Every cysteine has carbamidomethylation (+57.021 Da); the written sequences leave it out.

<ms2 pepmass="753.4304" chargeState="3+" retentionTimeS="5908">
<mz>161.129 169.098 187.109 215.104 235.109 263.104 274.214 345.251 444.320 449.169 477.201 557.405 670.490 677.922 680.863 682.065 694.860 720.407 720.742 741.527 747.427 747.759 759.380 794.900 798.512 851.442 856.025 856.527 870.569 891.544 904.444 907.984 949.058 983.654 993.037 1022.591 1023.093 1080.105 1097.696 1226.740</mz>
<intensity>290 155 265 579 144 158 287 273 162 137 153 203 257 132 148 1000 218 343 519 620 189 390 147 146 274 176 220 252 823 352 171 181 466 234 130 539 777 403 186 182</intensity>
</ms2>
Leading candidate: no confident match
Measured neutral mass: 2257.269 Da

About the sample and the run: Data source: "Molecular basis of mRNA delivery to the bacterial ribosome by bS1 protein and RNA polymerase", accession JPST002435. The material is from Escherichia coli. Sample conditions: fraction: peptide SEC fraction 7. Protein cleavage by trypsin. These are HCD spectra acquired on Orbitrap Fusion Lumos.